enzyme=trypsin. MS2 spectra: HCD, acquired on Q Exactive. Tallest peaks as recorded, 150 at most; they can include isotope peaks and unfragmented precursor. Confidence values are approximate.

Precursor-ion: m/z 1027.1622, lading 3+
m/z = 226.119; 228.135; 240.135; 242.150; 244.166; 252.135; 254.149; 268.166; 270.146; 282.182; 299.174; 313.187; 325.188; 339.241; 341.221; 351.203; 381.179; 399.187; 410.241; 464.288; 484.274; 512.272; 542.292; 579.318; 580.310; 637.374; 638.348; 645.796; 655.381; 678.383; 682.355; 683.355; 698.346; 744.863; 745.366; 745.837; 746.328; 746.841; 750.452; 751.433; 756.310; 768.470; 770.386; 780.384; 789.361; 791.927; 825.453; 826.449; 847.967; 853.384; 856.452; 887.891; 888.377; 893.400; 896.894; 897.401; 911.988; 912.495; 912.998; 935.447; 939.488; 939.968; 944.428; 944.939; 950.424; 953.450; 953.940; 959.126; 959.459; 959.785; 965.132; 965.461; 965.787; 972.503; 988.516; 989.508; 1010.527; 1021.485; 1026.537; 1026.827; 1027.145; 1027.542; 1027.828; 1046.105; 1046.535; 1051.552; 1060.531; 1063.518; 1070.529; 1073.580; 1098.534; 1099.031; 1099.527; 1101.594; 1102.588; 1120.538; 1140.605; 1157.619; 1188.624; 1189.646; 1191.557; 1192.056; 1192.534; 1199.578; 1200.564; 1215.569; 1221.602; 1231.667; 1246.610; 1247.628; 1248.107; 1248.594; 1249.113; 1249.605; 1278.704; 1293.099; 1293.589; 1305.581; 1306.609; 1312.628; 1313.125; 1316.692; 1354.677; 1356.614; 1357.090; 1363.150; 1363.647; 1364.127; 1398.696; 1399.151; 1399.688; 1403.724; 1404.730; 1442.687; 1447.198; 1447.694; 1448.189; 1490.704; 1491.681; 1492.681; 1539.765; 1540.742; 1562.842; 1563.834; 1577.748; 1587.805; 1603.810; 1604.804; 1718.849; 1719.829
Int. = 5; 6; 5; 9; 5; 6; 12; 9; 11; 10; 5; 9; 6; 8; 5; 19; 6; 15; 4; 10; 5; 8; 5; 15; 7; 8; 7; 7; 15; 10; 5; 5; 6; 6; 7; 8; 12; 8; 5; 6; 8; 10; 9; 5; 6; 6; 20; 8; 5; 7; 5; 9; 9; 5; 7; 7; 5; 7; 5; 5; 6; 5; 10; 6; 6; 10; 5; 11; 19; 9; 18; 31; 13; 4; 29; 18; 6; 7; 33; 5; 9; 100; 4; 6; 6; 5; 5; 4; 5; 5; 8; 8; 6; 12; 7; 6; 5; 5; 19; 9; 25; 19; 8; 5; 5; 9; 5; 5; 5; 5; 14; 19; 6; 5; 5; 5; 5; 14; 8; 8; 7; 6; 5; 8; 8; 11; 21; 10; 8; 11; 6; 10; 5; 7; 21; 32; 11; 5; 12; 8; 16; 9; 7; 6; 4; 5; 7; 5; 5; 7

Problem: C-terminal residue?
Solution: K (lysine).

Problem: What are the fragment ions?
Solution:
- 351.20: y3
- 464.29: y4
- 579.32: y5
- 678.38: y6
- 825.45: y7
- 988.52: y8
- 1101.59: y9
- 1188.62: y10
- 1316.69: y11
- 1403.72: y12
- 1603.81: y14
- 1718.85: y15
- 1021.49: y17++
- 1098.53: y19++
- 1191.56: y21++
- 1248.11: y22++
- 1312.63: y23++
- 1363.15: y24++
- 1447.20: y26++
- 965.13: y26+++
- 542.29: y9-H2O++
- 944.43: y16-NH3++
- 1192.53: b22-H2O++
- 1356.61: b25-NH3++
- 252.14: int PAT-H2O
- 268.17: int VPA
- 270.15: int PAT
- 399.19: int PATE
- 512.27: int PATEL
- 826.45: y7 13C
- 965.46: y26+++ 13C
- 965.79: y26+++ 13C2
- 1099.03: y19++ 13C
- 1099.53: y19++ 13C2
- 1102.59: y9 13C
- 1192.06: y21++ 13C
- 1313.13: y23++ 13C
- 1363.65: y24++ 13C
- 1404.73: y12 13C
- 1447.69: y26++ 13C
- 1448.19: y26++ 13C2
- 1604.80: y14 13C

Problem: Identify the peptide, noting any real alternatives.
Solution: {"SVPATELGEGPHWDAESQSLYFVDIFGK": "very strong"}